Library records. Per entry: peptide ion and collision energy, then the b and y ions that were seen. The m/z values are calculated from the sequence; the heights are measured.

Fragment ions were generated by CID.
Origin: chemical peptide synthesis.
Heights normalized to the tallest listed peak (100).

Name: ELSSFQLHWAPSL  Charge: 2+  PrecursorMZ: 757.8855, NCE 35
m/z 219.134 intensidad 1 <y2>
m/z 243.134 intensidad 1 <b2>
m/z 316.187 intensidad 48 <y3>
m/z 330.166 intensidad 1 <b3>
m/z 387.224 intensidad 2 <y4>
m/z 412.227 intensidad 1 <y7²⁺>
m/z 417.198 intensidad 1 <b4>
m/z 476.256 intensidad 1 <y8²⁺>
m/z 549.790 intensidad 1 <y9²⁺>
m/z 564.266 intensidad 1 <b5>
m/z 573.303 intensidad 2 <y5>
m/z 593.306 intensidad 1 <y10²⁺>
m/z 600.296 intensidad 3 <b10²⁺>
m/z 636.822 intensidad 3 <y11²⁺>
m/z 648.822 intensidad 8 <b11²⁺>
m/z 692.325 intensidad 17 <b6>
m/z 692.338 intensidad 17 <b12²⁺>
m/z 693.364 intensidad 2 <y12²⁺>
m/z 710.362 intensidad 6 <y6>
m/z 805.409 intensidad 2 <b7>
m/z 823.446 intensidad 3 <y7>
m/z 942.468 intensidad 3 <b8>
m/z 951.505 intensidad 5 <y8>
m/z 1098.573 intensidad 3 <y9>
m/z 1128.547 intensidad 4 <b9>
m/z 1185.605 intensidad 2 <y10>
m/z 1199.584 intensidad 100 <b10>
m/z 1272.637 intensidad 3 <y11>
m/z 1296.637 intensidad 1 <b11>
m/z 1383.669 intensidad 1 <b12>
m/z 1385.721 intensidad 1 <y12>

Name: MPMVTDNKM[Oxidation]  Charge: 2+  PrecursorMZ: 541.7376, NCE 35
m/z 166.053 intensidad 7 <y1>
m/z 229.101 intensidad 11 <b2>
m/z 262.113 intensidad 1 <y4²⁺>
m/z 294.148 intensidad 4 <y2>
m/z 312.637 intensidad 3 <y5²⁺>
m/z 360.141 intensidad 27 <b3>
m/z 362.171 intensidad 1 <y6²⁺>
m/z 408.191 intensidad 29 <y3>
m/z 427.691 intensidad 7 <y7²⁺>
m/z 459.209 intensidad 34 <b4>
m/z 459.215 intensidad 34 <b8²⁺>
m/z 476.217 intensidad 100 <y8²⁺>
m/z 523.218 intensidad 18 <y4>
m/z 560.257 intensidad 8 <b5>
m/z 624.266 intensidad 72 <y5>
m/z 675.284 intensidad 23 <b6>
m/z 723.334 intensidad 32 <y6>
m/z 789.327 intensidad 4 <b7>
m/z 854.375 intensidad 27 <y7>
m/z 917.422 intensidad 21 <b8>
m/z 951.427 intensidad 15 <y8>

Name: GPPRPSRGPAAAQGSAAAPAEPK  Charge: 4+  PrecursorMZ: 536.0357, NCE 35
m/z 155.081 intensidad 1 <b2>
m/z 187.108 intensidad 1 <y3²⁺>
m/z 222.626 intensidad 1 <y4²⁺>
m/z 244.166 intensidad 12 <y2>
m/z 252.134 intensidad 1 <b3>
m/z 253.148 intensidad 1 <b5²⁺>
m/z 269.152 intensidad 1 <b8³⁺>
m/z 271.153 intensidad 30 <y5²⁺>
m/z 301.503 intensidad 1 <b9³⁺>
m/z 306.671 intensidad 9 <y6²⁺>
m/z 325.182 intensidad 1 <b10³⁺>
m/z 342.190 intensidad 6 <y7²⁺>
m/z 372.540 intensidad 1 <b12³⁺>
m/z 373.208 intensidad 2 <y3>
m/z 377.708 intensidad 5 <y8²⁺>
m/z 403.225 intensidad 1 <b8²⁺>
m/z 408.235 intensidad 2 <b4>
m/z 415.227 intensidad 6 <b13³⁺>
m/z 421.224 intensidad 2 <y9²⁺>
m/z 434.234 intensidad 4 <b14³⁺>
m/z 444.245 intensidad 4 <y4>
m/z 449.735 intensidad 4 <y10²⁺>
m/z 451.751 intensidad 2 <b9²⁺>
m/z 463.244 intensidad 25 <b15³⁺>
m/z 486.924 intensidad 26 <b16³⁺>
m/z 487.270 intensidad 40 <b10²⁺>
m/z 505.288 intensidad 49 <b5>
m/z 517.274 intensidad 9 <y17³⁺>
m/z 522.789 intensidad 9 <b11²⁺>
m/z 541.298 intensidad 100 <y5>
m/z 546.285 intensidad 1 <y18³⁺>
m/z 549.283 intensidad 1 <y12²⁺>
m/z 558.307 intensidad 4 <b12²⁺>
m/z 566.633 intensidad 11 <b19³⁺>
m/z 584.801 intensidad 3 <y13²⁺>
m/z 590.312 intensidad 6 <b20³⁺>
m/z 592.320 intensidad 1 <b6>
m/z 612.335 intensidad 47 <y6>
m/z 622.336 intensidad 13 <b13²⁺>
m/z 633.326 intensidad 27 <b21³⁺>
m/z 650.847 intensidad 11 <b14²⁺>
m/z 663.020 intensidad 2 <y21³⁺>
m/z 668.846 intensidad 1 <y15²⁺>
m/z 683.372 intensidad 46 <y7>
m/z 694.363 intensidad 24 <b15²⁺>
m/z 695.371 intensidad 7 <y22³⁺>
m/z 697.357 intensidad 6 <y16²⁺>
m/z 729.882 intensidad 71 <b16²⁺>
m/z 748.421 intensidad 1 <b7>
m/z 754.409 intensidad 9 <y8>
m/z 765.400 intensidad 72 <b17²⁺>
m/z 775.408 intensidad 1 <y17²⁺>
m/z 800.919 intensidad 27 <b18²⁺>
m/z 805.443 intensidad 1 <b8>
m/z 841.441 intensidad 1 <y9>
m/z 849.445 intensidad 1 <b19²⁺>
m/z 867.450 intensidad 1 <y19²⁺>
m/z 898.463 intensidad 2 <y10>
m/z 902.495 intensidad 1 <b9>
m/z 945.501 intensidad 1 <y20²⁺>
m/z 949.485 intensidad 1 <b21²⁺>
m/z 973.533 intensidad 1 <b10>
m/z 1042.553 intensidad 1 <y22²⁺>
m/z 1044.570 intensidad 1 <b11>
m/z 1115.607 intensidad 1 <b12>
m/z 1168.596 intensidad 1 <y13>

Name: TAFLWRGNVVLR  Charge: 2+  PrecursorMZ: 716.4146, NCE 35
m/z 288.203 intensidad 10 <y2>
m/z 320.160 intensidad 29 <b3>
m/z 329.206 intensidad 1 <y6²⁺>
m/z 387.271 intensidad 12 <y3>
m/z 388.216 intensidad 5 <b6²⁺>
m/z 407.256 intensidad 3 <y7²⁺>
m/z 416.727 intensidad 3 <b7²⁺>
m/z 433.245 intensidad 7 <b4>
m/z 473.748 intensidad 4 <b8²⁺>
m/z 486.340 intensidad 13 <y4>
m/z 500.296 intensidad 6 <y8²⁺>
m/z 523.283 intensidad 10 <b9²⁺>
m/z 556.838 intensidad 9 <y9²⁺>
m/z 572.817 intensidad 8 <b10²⁺>
m/z 600.383 intensidad 10 <y5>
m/z 619.324 intensidad 7 <b5>
m/z 629.359 intensidad 4 <b11²⁺>
m/z 630.372 intensidad 17 <y10²⁺>
m/z 657.404 intensidad 100 <y6>
m/z 665.891 intensidad 14 <y11²⁺>
m/z 775.425 intensidad 29 <b6>
m/z 813.505 intensidad 4 <y7>
m/z 832.446 intensidad 4 <b7>
m/z 946.489 intensidad 14 <b8>
m/z 999.585 intensidad 5 <y8>
m/z 1045.558 intensidad 35 <b9>
m/z 1112.669 intensidad 2 <y9>
m/z 1144.626 intensidad 49 <b10>
m/z 1257.710 intensidad 81 <b11>
m/z 1259.737 intensidad 4 <y10>

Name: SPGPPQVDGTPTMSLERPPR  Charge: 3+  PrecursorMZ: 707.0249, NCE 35
m/z 242.114 intensidad 1 <b3>
m/z 263.166 intensidad 9 <y4²⁺>
m/z 272.172 intensidad 3 <y2>
m/z 327.688 intensidad 1 <y5²⁺>
m/z 339.166 intensidad 1 <b4>
m/z 369.224 intensidad 5 <y3>
m/z 384.230 intensidad 1 <y6²⁺>
m/z 427.746 intensidad 1 <y7²⁺>
m/z 436.219 intensidad 1 <b5>
m/z 525.326 intensidad 5 <y4>
m/z 564.278 intensidad 3 <b6>
m/z 592.316 intensidad 14 <y10²⁺>
m/z 642.840 intensidad 7 <y11²⁺>
m/z 654.368 intensidad 2 <y5>
m/z 663.346 intensidad 7 <b7>
m/z 671.351 intensidad 100 <y12²⁺>
m/z 728.864 intensidad 72 <y13²⁺>
m/z 767.452 intensidad 1 <y6>
m/z 778.373 intensidad 62 <b8>
m/z 778.398 intensidad 62 <y14²⁺>
m/z 835.394 intensidad 3 <b9>
m/z 854.484 intensidad 1 <y7>
m/z 875.925 intensidad 2 <b17²⁺>
m/z 924.451 intensidad 1 <b18²⁺>
m/z 936.442 intensidad 3 <b10>
m/z 939.481 intensidad 38 <y17²⁺>
m/z 972.978 intensidad 1 <b19²⁺>
m/z 985.525 intensidad 1 <y8>
m/z 1016.518 intensidad 1 <y19²⁺>
m/z 1086.572 intensidad 1 <y9>
m/z 1134.543 intensidad 1 <b12>
m/z 1183.625 intensidad 1 <y10>
m/z 1265.583 intensidad 1 <b13>
m/z 1284.673 intensidad 1 <y11>
m/z 1341.694 intensidad 1 <y12>
m/z 1594.742 intensidad 1 <b16>
m/z 1750.843 intensidad 1 <b17>
m/z 1780.901 intensidad 1 <y16>

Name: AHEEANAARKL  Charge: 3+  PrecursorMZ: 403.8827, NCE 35
m/z 132.102 intensidad 1 <y1>
m/z 209.103 intensidad 35 <b2>
m/z 244.171 intensidad 1 <y4²⁺>
m/z 279.690 intensidad 6 <y5²⁺>
m/z 326.638 intensidad 10 <b6²⁺>
m/z 336.711 intensidad 5 <y6²⁺>
m/z 338.146 intensidad 8 <b3>
m/z 362.156 intensidad 6 <b7²⁺>
m/z 372.230 intensidad 15 <y7²⁺>
m/z 397.675 intensidad 31 <b8²⁺>
m/z 416.298 intensidad 1 <y3>
m/z 436.751 intensidad 18 <y8²⁺>
m/z 467.188 intensidad 6 <b4>
m/z 475.726 intensidad 1 <b9²⁺>
m/z 487.335 intensidad 16 <y4>
m/z 501.272 intensidad 100 <y9²⁺>
m/z 538.226 intensidad 5 <b5>
m/z 539.773 intensidad 9 <b10²⁺>
m/z 558.372 intensidad 13 <y5>
m/z 569.802 intensidad 25 <y10²⁺>
m/z 652.269 intensidad 8 <b6>
m/z 672.415 intensidad 2 <y6>
m/z 723.306 intensidad 1 <b7>
m/z 743.452 intensidad 2 <y7>
m/z 950.444 intensidad 1 <b9>

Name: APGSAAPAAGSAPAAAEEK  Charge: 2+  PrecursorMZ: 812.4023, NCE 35
m/z 276.155 intensidad 1 <y2>
m/z 313.151 intensidad 3 <b4>
m/z 384.188 intensidad 6 <b5>
m/z 405.198 intensidad 1 <y3>
m/z 437.219 intensidad 12 <y9²⁺>
m/z 455.225 intensidad 14 <b6>
m/z 476.235 intensidad 3 <y4>
m/z 501.249 intensidad 1 <y11²⁺>
m/z 536.767 intensidad 1 <y12²⁺>
m/z 547.272 intensidad 2 <y5>
m/z 552.278 intensidad 1 <b7>
m/z 585.293 intensidad 6 <y13²⁺>
m/z 618.309 intensidad 1 <y6>
m/z 620.812 intensidad 4 <y14²⁺>
m/z 623.315 intensidad 4 <b8>
m/z 656.331 intensidad 1 <y15²⁺>
m/z 694.352 intensidad 8 <b9>
m/z 699.847 intensidad 1 <y16²⁺>
m/z 715.362 intensidad 17 <y7>
m/z 728.357 intensidad 1 <y17²⁺>
m/z 751.373 intensidad 2 <b10>
m/z 776.884 intensidad 5 <y18²⁺>
m/z 786.399 intensidad 5 <y8>
m/z 838.405 intensidad 2 <b11>
m/z 873.431 intensidad 6 <y9>
m/z 909.442 intensidad 6 <b12>
m/z 930.453 intensidad 24 <y10>
m/z 1001.490 intensidad 9 <y11>
m/z 1006.495 intensidad 1 <b13>
m/z 1072.527 intensidad 4 <y12>
m/z 1077.532 intensidad 1 <b14>
m/z 1148.569 intensidad 2 <b15>
m/z 1169.580 intensidad 100 <y13>
m/z 1219.607 intensidad 2 <b16>
m/z 1240.617 intensidad 14 <y14>
m/z 1311.654 intensidad 3 <y15>
m/z 1348.649 intensidad 2 <b17>
m/z 1398.686 intensidad 1 <y16>
m/z 1455.707 intensidad 2 <y17>
m/z 1477.692 intensidad 1 <b18>

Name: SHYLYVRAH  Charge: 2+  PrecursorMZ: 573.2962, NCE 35
m/z 225.098 intensidad 61 <b2>
m/z 227.114 intensidad 4 <y2>
m/z 251.126 intensidad 1 <b4²⁺>
m/z 323.177 intensidad 1 <y5²⁺>
m/z 382.192 intensidad 1 <b6²⁺>
m/z 383.215 intensidad 19 <y3>
m/z 388.162 intensidad 67 <b3>
m/z 460.243 intensidad 7 <b7²⁺>
m/z 461.251 intensidad 5 <y7²⁺>
m/z 482.283 intensidad 34 <y4>
m/z 495.761 intensidad 10 <b8²⁺>
m/z 501.246 intensidad 27 <b4>
m/z 529.780 intensidad 23 <y8²⁺>
m/z 645.347 intensidad 56 <y5>
m/z 664.309 intensidad 16 <b5>
m/z 758.431 intensidad 72 <y6>
m/z 763.377 intensidad 12 <b6>
m/z 919.478 intensidad 7 <b7>
m/z 921.494 intensidad 100 <y7>
m/z 990.516 intensidad 24 <b8>

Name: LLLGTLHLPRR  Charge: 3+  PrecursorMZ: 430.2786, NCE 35
m/z 166.114 intensidad 1 <y2²⁺>
m/z 175.119 intensidad 1 <y1>
m/z 214.640 intensidad 1 <y3²⁺>
m/z 227.175 intensidad 10 <b2>
m/z 271.182 intensidad 1 <y4²⁺>
m/z 331.220 intensidad 1 <y2>
m/z 339.712 intensidad 1 <y5²⁺>
m/z 340.259 intensidad 1 <b3>
m/z 396.254 intensidad 1 <y6²⁺>
m/z 397.281 intensidad 1 <b4>
m/z 446.777 intensidad 2 <y7²⁺>
m/z 475.288 intensidad 19 <y8²⁺>
m/z 479.808 intensidad 1 <b9²⁺>
m/z 498.329 intensidad 1 <b5>
m/z 531.830 intensidad 100 <y9²⁺>
m/z 541.357 intensidad 1 <y4>
m/z 557.858 intensidad 1 <b10²⁺>
m/z 588.372 intensidad 7 <y10²⁺>
m/z 611.413 intensidad 1 <b6>
m/z 678.416 intensidad 1 <y5>
m/z 748.472 intensidad 1 <b7>
m/z 861.556 intensidad 1 <b8>

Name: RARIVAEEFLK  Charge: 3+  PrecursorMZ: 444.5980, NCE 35
m/z 147.113 intensidad 8 <y1>
m/z 192.627 intensidad 1 <b3²⁺>
m/z 204.136 intensidad 1 <y3²⁺>
m/z 228.146 intensidad 1 <b2>
m/z 249.169 intensidad 1 <b4²⁺>
m/z 260.197 intensidad 3 <y2>
m/z 298.703 intensidad 1 <b5²⁺>
m/z 333.179 intensidad 1 <y5²⁺>
m/z 334.222 intensidad 3 <b6²⁺>
m/z 384.247 intensidad 1 <b3>
m/z 398.743 intensidad 13 <b7²⁺>
m/z 407.265 intensidad 9 <y3>
m/z 418.232 intensidad 1 <y7²⁺>
m/z 463.264 intensidad 51 <b8²⁺>
m/z 497.331 intensidad 1 <b4>
m/z 536.308 intensidad 5 <y4>
m/z 536.799 intensidad 100 <b9²⁺>
m/z 588.343 intensidad 3 <y10²⁺>
m/z 593.341 intensidad 65 <b10²⁺>
m/z 596.399 intensidad 1 <b5>
m/z 665.350 intensidad 2 <y5>
m/z 667.436 intensidad 1 <b6>
m/z 736.388 intensidad 2 <y6>
m/z 796.479 intensidad 1 <b7>
m/z 835.456 intensidad 1 <y7>
m/z 925.521 intensidad 1 <b8>
m/z 948.540 intensidad 1 <y8>
m/z 1072.590 intensidad 1 <b9>
m/z 1175.678 intensidad 1 <y10>